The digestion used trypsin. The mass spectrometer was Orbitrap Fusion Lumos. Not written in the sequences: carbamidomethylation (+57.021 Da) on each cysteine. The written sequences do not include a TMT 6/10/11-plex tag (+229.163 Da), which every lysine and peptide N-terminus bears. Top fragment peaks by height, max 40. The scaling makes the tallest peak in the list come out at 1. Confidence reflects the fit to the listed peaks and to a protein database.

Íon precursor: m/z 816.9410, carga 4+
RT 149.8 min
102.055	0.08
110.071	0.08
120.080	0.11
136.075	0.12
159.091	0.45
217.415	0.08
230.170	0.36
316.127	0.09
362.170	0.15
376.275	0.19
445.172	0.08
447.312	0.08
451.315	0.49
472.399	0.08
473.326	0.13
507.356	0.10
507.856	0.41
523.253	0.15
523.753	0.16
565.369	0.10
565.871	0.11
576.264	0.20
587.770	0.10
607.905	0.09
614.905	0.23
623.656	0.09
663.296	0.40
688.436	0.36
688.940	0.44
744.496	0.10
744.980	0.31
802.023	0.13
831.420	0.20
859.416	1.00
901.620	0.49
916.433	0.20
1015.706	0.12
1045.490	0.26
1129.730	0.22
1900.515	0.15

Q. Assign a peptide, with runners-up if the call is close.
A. CGESPVWEEASDSLLFVDIPAKK (99%)

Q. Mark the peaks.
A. 376.28 y1, 901.62 y4, 451.32 y4 2+, 507.86 y5 2+, 1129.73 y6, 565.37 y6 2+, 614.91 y7 2+, 688.44 y8 2+, 744.98 y9 2+, 576.26 b3, 663.30 b4, 859.42 b6, 1045.49 b7, 831.42 a6, 316.13 internal-WE, 362.17 internal-FVD, 445.17 internal-WEE, 102.06 immonium E, 120.08 immonium F, 159.09 immonium W, 230.17 intact tag, 565.87 y6 2+ 13C, 688.94 y8 2+ 13C

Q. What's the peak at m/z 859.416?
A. m/z 859.416, ion b6, the first 6 residues (CGESPV), charge 1+.

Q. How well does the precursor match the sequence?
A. The error is -0.2 ppm relative to the theoretical m/z of 816.9412.

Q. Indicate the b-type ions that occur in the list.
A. b3, b4, b6 and b7.

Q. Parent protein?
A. Regucalcin (RGN, A0ABI7W8U4), residues 102 to 124.